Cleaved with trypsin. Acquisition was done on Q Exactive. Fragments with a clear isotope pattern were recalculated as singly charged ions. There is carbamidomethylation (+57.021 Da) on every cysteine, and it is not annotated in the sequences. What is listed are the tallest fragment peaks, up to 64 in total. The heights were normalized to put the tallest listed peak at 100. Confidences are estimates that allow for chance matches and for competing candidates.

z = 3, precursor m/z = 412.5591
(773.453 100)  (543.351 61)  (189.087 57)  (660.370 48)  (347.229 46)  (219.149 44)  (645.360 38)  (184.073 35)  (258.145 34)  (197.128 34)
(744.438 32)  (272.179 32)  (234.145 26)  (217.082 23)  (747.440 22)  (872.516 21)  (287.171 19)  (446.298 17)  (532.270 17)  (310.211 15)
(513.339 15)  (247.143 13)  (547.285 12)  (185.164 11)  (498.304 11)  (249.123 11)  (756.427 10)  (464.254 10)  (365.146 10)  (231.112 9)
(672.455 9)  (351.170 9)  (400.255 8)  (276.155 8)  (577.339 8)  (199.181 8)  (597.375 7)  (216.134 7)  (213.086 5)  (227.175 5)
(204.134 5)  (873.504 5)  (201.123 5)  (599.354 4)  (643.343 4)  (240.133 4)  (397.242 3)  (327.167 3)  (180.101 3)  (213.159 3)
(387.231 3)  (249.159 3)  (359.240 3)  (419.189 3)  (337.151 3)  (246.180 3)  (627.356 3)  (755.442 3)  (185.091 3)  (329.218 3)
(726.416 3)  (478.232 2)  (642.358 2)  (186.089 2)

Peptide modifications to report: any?
Nope.

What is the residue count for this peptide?
It has 10 residues.

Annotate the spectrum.
276.155  y2 +EK
547.285  y4 +RD
660.370  y5 +L
773.453  y6 +I
387.231  y6 2+
872.516  y7 +V
217.082  b2 +SE
258.145  y2-H2O
642.358  y5-H2O
643.343  y5-NH3
755.442  y6-H2O
756.427  y6-NH3
189.087  a2
498.304  ILRD internal

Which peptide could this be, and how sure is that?
- SEFVILRDEK | confident, 99%

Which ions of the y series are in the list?
y2, y4, y5, y6 and y7.